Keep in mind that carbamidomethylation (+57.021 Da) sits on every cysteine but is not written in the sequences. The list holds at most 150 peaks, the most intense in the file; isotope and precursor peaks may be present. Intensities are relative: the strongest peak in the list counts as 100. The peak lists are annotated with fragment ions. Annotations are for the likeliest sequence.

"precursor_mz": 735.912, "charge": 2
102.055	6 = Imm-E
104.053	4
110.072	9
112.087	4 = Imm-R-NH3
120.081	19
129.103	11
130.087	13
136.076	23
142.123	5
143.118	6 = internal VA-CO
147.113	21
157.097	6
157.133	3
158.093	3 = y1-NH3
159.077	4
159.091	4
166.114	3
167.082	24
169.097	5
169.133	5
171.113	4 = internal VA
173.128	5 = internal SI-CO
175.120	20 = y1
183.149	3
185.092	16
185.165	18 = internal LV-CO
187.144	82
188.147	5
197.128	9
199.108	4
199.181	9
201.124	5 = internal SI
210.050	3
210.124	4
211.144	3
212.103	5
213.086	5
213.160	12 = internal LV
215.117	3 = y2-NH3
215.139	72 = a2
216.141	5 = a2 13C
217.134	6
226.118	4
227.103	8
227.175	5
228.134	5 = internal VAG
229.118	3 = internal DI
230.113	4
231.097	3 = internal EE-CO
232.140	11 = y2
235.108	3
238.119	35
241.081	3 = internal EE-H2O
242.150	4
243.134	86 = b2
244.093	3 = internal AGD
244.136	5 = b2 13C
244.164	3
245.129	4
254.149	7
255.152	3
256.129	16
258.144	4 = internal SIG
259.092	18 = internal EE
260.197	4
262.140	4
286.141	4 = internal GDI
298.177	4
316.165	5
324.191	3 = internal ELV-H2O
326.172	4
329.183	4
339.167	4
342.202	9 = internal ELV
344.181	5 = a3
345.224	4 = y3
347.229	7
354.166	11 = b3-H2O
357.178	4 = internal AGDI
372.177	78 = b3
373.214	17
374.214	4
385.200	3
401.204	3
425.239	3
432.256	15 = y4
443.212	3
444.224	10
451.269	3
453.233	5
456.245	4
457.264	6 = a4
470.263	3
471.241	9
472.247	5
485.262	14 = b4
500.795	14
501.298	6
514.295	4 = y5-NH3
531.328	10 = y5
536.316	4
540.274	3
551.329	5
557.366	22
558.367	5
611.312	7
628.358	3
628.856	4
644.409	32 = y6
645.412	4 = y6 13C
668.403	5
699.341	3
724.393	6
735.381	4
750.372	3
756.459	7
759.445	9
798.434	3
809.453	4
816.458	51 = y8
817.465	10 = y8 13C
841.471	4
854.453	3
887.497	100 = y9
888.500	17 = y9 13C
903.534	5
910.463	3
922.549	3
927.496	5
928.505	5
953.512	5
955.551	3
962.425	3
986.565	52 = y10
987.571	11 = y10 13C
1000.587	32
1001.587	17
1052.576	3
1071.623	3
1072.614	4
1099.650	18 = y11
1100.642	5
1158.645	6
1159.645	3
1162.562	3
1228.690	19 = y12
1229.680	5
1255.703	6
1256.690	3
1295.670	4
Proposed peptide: IEELVAGDIVSIGR [99%]
Calculated monoisotopic mass: 1469.8090 Da
Matched intensity: 51%
Bond coverage: 11 of 13
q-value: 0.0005
From protein: Probable manganese-transporting ATPase catp-8 (catp-8, P90747)

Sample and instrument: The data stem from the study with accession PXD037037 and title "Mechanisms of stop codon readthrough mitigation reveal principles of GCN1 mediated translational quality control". Organisms in this study: Caenorhabditis elegans and Homo sapiens. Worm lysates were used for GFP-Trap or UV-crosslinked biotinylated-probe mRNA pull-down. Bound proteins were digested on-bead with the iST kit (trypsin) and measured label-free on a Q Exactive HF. Protease used: trypsin. Measured on Q Exactive HF (HCD).